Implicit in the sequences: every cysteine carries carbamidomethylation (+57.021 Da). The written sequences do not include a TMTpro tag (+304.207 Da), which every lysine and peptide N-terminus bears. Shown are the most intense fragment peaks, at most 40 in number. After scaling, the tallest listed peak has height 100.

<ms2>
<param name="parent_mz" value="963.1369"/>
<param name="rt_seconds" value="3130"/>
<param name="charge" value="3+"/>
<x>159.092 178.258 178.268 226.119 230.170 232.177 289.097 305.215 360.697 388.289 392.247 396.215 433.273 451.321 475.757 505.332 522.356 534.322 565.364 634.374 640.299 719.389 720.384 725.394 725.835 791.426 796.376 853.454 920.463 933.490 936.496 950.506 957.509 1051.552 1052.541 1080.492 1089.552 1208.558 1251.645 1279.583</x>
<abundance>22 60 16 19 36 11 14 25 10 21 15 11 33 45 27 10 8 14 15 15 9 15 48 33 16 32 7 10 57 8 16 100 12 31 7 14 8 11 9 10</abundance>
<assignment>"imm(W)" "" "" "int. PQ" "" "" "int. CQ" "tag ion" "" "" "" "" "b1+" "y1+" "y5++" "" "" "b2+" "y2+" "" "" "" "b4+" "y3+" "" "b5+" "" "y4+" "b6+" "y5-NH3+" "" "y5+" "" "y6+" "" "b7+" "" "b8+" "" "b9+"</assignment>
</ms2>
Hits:
1. QTGEAECQANGWSLTPQCNK 99%
PTMs: only the fixed ones
Calculated monoisotopic mass: 2886.3886 Da
Precursor error: +0.1 ppm
Intensity explained: 65%
Cleavages seen: 14 of 19
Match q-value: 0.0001
Protein's organism: Mus musculus
Neutral mass: 2886.389 Da
Order taken from the database: G3-E4, N10-L14

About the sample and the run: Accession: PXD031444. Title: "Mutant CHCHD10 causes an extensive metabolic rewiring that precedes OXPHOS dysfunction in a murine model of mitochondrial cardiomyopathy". In terms of species, the sample is from Mus musculus. Sample conditions: material: heart. Proteins were subjected to digestion with trypsin. Which instrument and fragmentation? Orbitrap Fusion Lumos and HCD.